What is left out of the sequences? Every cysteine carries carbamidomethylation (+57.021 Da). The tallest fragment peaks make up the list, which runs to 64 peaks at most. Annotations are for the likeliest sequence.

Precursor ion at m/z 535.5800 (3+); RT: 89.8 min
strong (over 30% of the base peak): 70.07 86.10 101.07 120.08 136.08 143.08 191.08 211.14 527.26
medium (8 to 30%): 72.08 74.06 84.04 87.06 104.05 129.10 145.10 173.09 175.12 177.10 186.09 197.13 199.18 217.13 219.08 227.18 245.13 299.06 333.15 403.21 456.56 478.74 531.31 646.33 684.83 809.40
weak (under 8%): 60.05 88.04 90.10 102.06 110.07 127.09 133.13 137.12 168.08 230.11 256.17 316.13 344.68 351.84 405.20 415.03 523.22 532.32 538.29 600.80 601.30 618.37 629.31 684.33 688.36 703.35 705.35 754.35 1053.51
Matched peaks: 191.08 (a2) | 527.26 (y8 2+) | 136.08 (imm(Y)) | 70.07 (imm(P)) | 120.08 (imm(F)) | 531.31 (y4) | 217.13 (int. FP-CO) | 403.21 (y3) | 219.08 (b2) | 245.13 (int. FP) | 104.05 (imm(M)) | 684.83 (y11-H2O 2+) | 646.33 (y5) | 175.12 (y1) | 478.74 (y7 2+) | 809.40 (y6) | 629.31 (y10 2+) | 523.22 (int. PFYD) | 601.30 (y9 2+ isotope) | 600.80 (y9 2+) | 405.20 (y6 2+) | 60.05 (a1) | 1053.51 (y8) | 88.04 (imm(D))
Putative peptide: SMQ[+0.9840]GFPFYDKPMR
Confidence: 95%
Calculated monoisotopic mass: 1603.7163 Da
Precursor error: +1.2 ppm
Cleavages seen: 10 of 12
Protein match: U1 small nuclear ribonucleoprotein A (SNRPA, P09012)

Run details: Species sampled: Homo sapiens. The sample: strain: U2OS; material: cells; method: SILAC labelling, Q Exactive. Enzyme used for proteolysis: trypsin. The fragmentation method was HCD.